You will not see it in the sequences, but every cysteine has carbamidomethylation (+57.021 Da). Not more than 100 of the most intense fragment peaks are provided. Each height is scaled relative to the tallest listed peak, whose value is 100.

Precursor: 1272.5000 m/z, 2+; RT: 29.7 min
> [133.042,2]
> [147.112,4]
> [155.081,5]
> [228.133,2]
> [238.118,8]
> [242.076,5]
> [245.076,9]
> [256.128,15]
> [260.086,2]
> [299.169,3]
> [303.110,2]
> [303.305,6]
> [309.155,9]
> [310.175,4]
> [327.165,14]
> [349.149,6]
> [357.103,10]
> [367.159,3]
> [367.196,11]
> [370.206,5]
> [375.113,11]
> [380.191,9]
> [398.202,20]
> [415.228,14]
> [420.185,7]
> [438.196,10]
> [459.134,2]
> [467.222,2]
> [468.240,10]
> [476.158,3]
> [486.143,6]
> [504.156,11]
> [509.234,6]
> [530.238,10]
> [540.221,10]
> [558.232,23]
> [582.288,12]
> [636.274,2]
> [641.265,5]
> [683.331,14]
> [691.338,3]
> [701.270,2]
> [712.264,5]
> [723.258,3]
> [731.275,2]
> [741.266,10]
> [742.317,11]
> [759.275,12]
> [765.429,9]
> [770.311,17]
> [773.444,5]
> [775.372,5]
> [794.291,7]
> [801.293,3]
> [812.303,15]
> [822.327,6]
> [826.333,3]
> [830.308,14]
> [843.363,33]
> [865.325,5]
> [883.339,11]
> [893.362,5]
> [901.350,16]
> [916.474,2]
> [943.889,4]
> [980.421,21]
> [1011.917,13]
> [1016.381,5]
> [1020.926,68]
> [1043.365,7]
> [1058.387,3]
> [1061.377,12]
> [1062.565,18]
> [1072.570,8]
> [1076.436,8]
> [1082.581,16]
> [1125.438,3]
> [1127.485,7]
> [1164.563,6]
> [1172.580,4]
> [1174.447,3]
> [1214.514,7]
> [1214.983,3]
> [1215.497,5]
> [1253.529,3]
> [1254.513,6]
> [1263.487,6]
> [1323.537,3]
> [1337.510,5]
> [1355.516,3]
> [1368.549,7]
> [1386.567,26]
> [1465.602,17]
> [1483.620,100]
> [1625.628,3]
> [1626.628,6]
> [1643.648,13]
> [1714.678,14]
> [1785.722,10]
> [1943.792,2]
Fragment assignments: y1 at 147.11 | y2 at 310.18 | y3 at 367.20 | y4 at 468.24 | y5 at 582.29 | y6 at 683.33 | y7 at 843.36 | y8 at 980.42 | y9 at 1127.49 | y10 at 1214.51 | y12 at 1386.57 | y13 at 1483.62 | y13(2+) at 742.32 | y14 at 1643.65 | y14(2+) at 822.33 | y15 at 1714.68 | y16 at 1785.72 | y16(2+) at 893.36 | y17(2+) at 943.89 | y18 at 1943.79 | y19(2+) at 1020.93 | y23(2+) at 1214.98 | b3 at 260.09 | b4 at 375.11 | b5 at 504.16 | b8 at 759.28 | b9 at 830.31 | b10 at 901.35 | b11 at 1061.38 | y7-NH3 at 826.33 | y11-H2O at 1253.53 | y11-NH3 at 1254.51 | y12-H2O at 1368.55 | y13-H2O at 1465.60 | y14-H2O at 1625.63 | y14-NH3 at 1626.63 | y19-H2O(2+) at 1011.92 | y20-H2O(2+) at 1076.44 | b3-H2O at 242.08 | b4-H2O at 357.10 | b5-H2O at 486.14 | b8-H2O at 741.27 | b9-H2O at 812.30 | b10-H2O at 883.34 | b11-H2O at 1043.37 | a5 at 476.16 | precursor-H2O(2+) at 1263.49 | int. PG at 155.08 | int. PGT-H2O at 238.12 | int. DE at 245.08 | int. PGT at 256.13 | int. AAC at 303.11 | int. PGTA at 327.17 | int. PGTAA at 398.20 | int. PGTAAC at 558.23 | int. PN(deam)GSFH at 641.27 | immonium C(cam) at 133.04
Putative peptide: DGSDEPGTAACPN(deam)GSFHCTNTGYK [secure]
Mods: deamidation on N13
Precursor error: -4.4 ppm
Source protein: Glucosidase 2 subunit beta (PRKCSH, P14314)
Taxon: Homo sapiens
Residues the ladder does not order: G2-S3, N13-G14

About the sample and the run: Sample species: Homo sapiens. Protein cleavage by trypsin. For these spectra the fragmentation method was HCD.